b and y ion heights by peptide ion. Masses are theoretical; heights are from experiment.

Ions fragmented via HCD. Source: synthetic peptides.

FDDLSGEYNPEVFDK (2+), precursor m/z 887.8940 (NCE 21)
147.11 5 y1
262.14 18 y2
263.10 10 b2
378.13 59 b3
409.21 60 y3
491.21 31 b4
508.28 14 y4
578.25 29 b5
635.27 6 b6
637.32 2 y5
642.79 2 y11++
699.33 8 y12++
734.37 61 y6
756.85 9 y13++
764.31 28 b7
848.41 41 y7
927.37 18 b8
1011.48 62 y8
1041.42 28 b9
1138.47 2 b10
1140.52 16 y9
1197.54 81 y10
1267.51 7 b11
1284.57 100 y11
1366.58 22 b12
1397.66 8 y12
1512.69 6 y13
1513.65 8 b13
1628.68 5 b14

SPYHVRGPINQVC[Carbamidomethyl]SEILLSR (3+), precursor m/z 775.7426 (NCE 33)
175.12 10 y1
185.09 17 b2
243.11 6 b4++
262.15 8 y2
348.16 6 b3
375.24 10 y3
399.21 4 b7++
447.73 4 b8++
485.21 11 b4
488.32 15 y4
489.26 2 y8++
504.27 10 b9++
538.79 2 y9++
561.30 25 b10++
584.28 5 b5
601.40 18 y5
625.33 54 b11++
674.86 13 b12++
730.45 12 y6
740.38 8 b6
754.88 3 b13++
797.41 5 b7
798.39 2 b14++
817.48 37 y7
862.91 8 b15++
871.47 15 y15++
921.01 27 y16++
977.51 100 y8
989.54 43 y17++
1007.54 8 b9
1071.07 24 y18++
1076.58 30 y9
1121.59 12 b10
1204.64 8 y10
1249.64 5 b11
1318.68 5 y11

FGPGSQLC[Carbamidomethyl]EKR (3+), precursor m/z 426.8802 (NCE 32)
175.12 38 y1
205.10 26 b2
296.65 7 y4++
303.21 48 y2
353.19 11 y5++
417.22 8 y6++
432.26 24 y3
460.73 31 y7++
489.25 100 y8++
537.77 87 y9++
566.28 62 y10++
592.29 77 y4
705.37 71 y5
833.43 23 y6
920.46 22 y7
977.48 53 y8

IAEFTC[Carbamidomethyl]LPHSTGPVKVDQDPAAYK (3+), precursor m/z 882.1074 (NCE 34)
147.11 16 y1
185.13 57 b2
310.18 29 y2
314.17 28 b3
381.21 19 y3
452.25 6 y4
461.24 3 b4
549.30 100 y5
562.29 2 b5
567.79 3 y10++
664.33 5 y6
722.32 2 b6
744.89 1 y14++
788.40 7 y15++
792.39 10 y7
835.40 2 b7
856.93 5 y16++
905.46 27 y17++
907.42 15 y8
962.00 4 y18++
1006.48 13 y9
1042.02 6 y19++
1048.51 1 b19++
1092.54 5 y20++
1134.58 7 y10
1166.08 3 y21++
1230.60 1 y22++
1233.65 1 y11
1330.70 4 y12
1387.72 3 y13
1488.77 4 y14
1575.80 6 y15
1712.86 1 y16
1809.91 3 y17

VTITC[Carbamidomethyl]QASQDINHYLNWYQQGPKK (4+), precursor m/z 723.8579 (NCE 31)
147.11 42 y1
201.12 100 b2
372.26 17 y3
415.26 8 b4
429.28 29 y4
517.77 8 y8++
557.34 12 y5
631.34 8 y10++
685.40 33 y6
707.02 12 y17+++
712.87 8 y11++
730.70 8 y18+++
773.38 12 y19+++
774.38 8 b7
781.40 21 y12++
816.38 8 b14++
826.73 21 y20+++
838.42 21 y13++
848.46 46 y7
894.96 17 y14++
952.48 42 y15++
1016.51 17 y16++
1034.54 21 y8
1060.02 58 y17++
1095.54 58 y18++
1148.58 29 y9
1159.57 21 y19++
1217.58 8 b11
1239.58 12 y20++
1261.67 25 y10
1290.11 17 y21++
1424.73 17 y11

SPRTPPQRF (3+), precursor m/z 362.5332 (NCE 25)
166.09 1 y1
221.62 10 b4++
270.15 14 b5++
274.15 3 y4++
318.68 1 b6++
322.19 5 y2
322.68 12 y5++
341.19 5 b3
442.24 49 b4
450.25 33 y3
451.25 16 y7++
460.76 3 b8++
499.78 35 y8++
547.30 100 y4
644.35 6 y5

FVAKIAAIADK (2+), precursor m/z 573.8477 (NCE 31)
147.11 49 y1
247.14 61 b2
262.14 35 y2
318.18 17 b3
333.18 26 y3
415.26 20 y8++
446.26 17 y4
450.78 65 y9++
500.31 30 y10++
517.30 20 y5
559.36 20 b5
588.34 52 y6
630.40 12 b6
701.42 94 y7
814.52 13 b8
829.51 34 y8
885.56 6 b9
900.55 100 y9
999.62 5 y10
1000.58 10 b10

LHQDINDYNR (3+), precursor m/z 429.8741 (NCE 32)
175.12 25 y1
226.62 2 y3++
247.62 11 b4++
251.15 82 b2
289.16 56 y2
379.21 24 b3
452.23 66 y3
494.24 100 b4
567.25 50 y4
607.32 13 b5
681.30 34 y5
721.36 2 b6
836.39 2 b7

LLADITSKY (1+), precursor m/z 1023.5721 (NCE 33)
227.18 46 b2
298.21 12 b3
310.18 22 y2
397.21 19 y3
413.24 100 b4
498.26 36 y4
526.32 17 b5
611.34 16 y5
627.37 14 b6
714.40 5 b7
726.37 9 y6
797.40 11 y7
842.50 8 b8

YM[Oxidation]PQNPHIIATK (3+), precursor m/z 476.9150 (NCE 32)
147.11 36 y1
248.16 43 y2
311.11 45 b2
319.20 43 y3
341.72 14 y6++
390.24 15 y7++
432.28 36 y4
442.69 1 b7++
447.26 6 y8++
511.29 9 y9++
545.37 20 y5
559.82 100 y10++
682.42 20 y6
779.48 51 y7
893.52 35 y8
1021.58 8 y9

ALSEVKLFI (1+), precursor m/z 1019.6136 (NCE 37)
185.13 100 b2
272.16 62 b3
279.17 16 y2
401.20 61 b4
500.27 17 b5
520.35 12 y4
619.42 2 y5
628.37 5 b6
741.45 33 b7
888.52 3 b8

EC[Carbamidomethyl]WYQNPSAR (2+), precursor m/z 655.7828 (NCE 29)
175.12 10 y1
246.16 7 y2
290.08 51 b2
333.19 6 y3
336.67 1 y6++
418.21 1 y7++
430.24 84 y4
476.16 13 b3
511.25 4 y8++
544.28 72 y5
591.26 2 y9++
639.22 2 b4
672.34 89 y6
767.28 1 b5
835.41 100 y7
1021.48 83 y8

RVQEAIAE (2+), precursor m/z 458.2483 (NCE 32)
148.06 69 y1
219.10 57 y2
256.18 2 b2
257.14 5 b4++
292.66 6 b5++
384.24 5 b3
513.28 40 b4
584.32 100 b5
697.40 78 b6
768.44 33 b7

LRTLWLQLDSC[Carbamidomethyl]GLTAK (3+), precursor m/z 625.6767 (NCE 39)
147.11 29 y1
186.12 2 b3++
218.15 11 y2
270.19 5 b2
319.20 31 y3
335.71 6 b5++
371.24 6 b3
392.25 6 b6++
426.20 2 y8++
432.28 6 y4
484.32 37 b4
489.30 20 y5
603.31 2 y11++
649.33 11 y6
670.40 100 b5
736.37 31 y7
783.49 39 b6
851.39 38 y8
911.55 30 b7
964.48 20 y9